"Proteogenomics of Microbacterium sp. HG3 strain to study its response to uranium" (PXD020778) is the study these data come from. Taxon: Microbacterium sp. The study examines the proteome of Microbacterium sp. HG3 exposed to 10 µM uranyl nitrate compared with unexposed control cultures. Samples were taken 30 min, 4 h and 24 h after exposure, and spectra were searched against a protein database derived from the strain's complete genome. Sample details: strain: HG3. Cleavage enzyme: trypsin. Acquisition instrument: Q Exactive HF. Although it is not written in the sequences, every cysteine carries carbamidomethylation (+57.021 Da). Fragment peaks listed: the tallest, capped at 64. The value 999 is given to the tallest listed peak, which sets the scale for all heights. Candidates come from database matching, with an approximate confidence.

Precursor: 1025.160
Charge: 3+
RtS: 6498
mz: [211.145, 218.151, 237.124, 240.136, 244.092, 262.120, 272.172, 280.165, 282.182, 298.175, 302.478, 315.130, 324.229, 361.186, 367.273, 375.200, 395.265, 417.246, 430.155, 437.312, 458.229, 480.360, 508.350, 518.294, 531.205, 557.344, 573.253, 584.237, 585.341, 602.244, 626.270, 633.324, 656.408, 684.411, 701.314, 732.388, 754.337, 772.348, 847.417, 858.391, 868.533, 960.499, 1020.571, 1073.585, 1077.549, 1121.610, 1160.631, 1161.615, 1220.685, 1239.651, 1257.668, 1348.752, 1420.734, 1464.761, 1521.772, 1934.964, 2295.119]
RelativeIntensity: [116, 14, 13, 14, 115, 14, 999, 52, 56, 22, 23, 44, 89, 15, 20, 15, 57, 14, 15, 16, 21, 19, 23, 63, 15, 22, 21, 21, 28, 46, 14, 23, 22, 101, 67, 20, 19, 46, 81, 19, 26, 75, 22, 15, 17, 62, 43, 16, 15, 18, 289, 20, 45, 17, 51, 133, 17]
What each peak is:
  218.151 y2
  417.246 y4
  518.294 y5
  633.324 y6
  732.388 y7
  847.417 y8
  960.499 y9
  1073.585 y10
  1257.668 y12
  1420.734 y13
  1521.772 y14
  244.092 b2
  315.130 b3
  430.155 b4
  531.205 b5
  602.244 b6
  701.314 b7
  772.348 b8
  1239.651 y12-H2O
  584.237 b6-H2O
  754.337 b8-H2O
  280.165 int PSL-H2O
  298.175 int PSL
Rank 1: DQADTAVAFANEYGVTYPSLIDVDTAQAK
How sure: very strong
Chemical formula: C135H205N33O49
Calculated mass: 3072.4564 Da
Share of listed intensity explained: 36%
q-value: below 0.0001
Measured neutral mass: 3072.458 Da
Likely also present: LAPLLGGFVPTGTTDAVDGAVTAQLHLADPR [z=3] - y2 272.172, b3 282.182, b4 395.265, b5 508.350, b9 868.533, y10 1121.610